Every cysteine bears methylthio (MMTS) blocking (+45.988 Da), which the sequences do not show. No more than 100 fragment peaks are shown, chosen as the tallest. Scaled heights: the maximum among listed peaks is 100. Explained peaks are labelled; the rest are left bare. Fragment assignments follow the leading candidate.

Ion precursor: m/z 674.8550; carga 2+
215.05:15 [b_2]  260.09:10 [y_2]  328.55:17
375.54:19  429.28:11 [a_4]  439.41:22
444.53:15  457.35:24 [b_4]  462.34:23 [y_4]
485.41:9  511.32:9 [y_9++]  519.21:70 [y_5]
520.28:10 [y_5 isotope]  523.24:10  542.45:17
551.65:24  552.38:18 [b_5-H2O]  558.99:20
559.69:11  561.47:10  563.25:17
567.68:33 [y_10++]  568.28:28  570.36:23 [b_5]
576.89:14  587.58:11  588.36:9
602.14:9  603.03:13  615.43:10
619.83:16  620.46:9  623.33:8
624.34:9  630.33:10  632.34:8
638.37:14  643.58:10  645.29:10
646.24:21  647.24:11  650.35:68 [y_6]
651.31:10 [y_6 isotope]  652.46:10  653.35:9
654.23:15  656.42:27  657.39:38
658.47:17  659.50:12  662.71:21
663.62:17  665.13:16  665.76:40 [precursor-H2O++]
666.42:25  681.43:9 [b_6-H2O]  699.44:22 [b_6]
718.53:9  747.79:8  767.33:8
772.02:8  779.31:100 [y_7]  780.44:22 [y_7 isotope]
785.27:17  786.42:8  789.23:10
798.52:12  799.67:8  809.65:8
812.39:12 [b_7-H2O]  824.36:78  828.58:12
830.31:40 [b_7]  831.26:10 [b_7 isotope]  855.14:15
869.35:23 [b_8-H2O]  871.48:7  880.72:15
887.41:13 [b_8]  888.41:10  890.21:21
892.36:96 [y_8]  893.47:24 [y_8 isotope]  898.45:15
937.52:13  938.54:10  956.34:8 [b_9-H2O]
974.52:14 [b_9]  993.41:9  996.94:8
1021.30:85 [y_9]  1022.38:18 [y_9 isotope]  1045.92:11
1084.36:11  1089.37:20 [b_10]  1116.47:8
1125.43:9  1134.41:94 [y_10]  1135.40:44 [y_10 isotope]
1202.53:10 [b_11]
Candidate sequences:
1. TLLELEMGSDLK - 99%
Mods: none | Theoretical neutral mass: 1347.6956 Da | Precursor mass error: -0.1 ppm | Bonds covered: 10 of 11 | Protein: 40S ribosomal protein S7 (BEMITA_LOCUS4125, A0A9P0A6A3) | Precursor neutral mass: 1347.695 Da | Order taken from the database: T1-L2

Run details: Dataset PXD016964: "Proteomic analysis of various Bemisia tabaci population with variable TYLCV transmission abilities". Species of origin: Bemisia tabaci. Whole-body proteomes of nine laboratory-reared whitefly populations from two cryptic species (MEAM1 and MED) differing in their ability to transmit Tomato yellow leaf curl virus were compared. The aim was to find insect and bacterial symbiont proteins associated with efficient virus transmission, with three biological and three technical replicates per population. Protein digestion was performed with trypsin. Source instrument: LTQ Orbitrap Velos. Fragment m/z values are accurate only to about 0.5.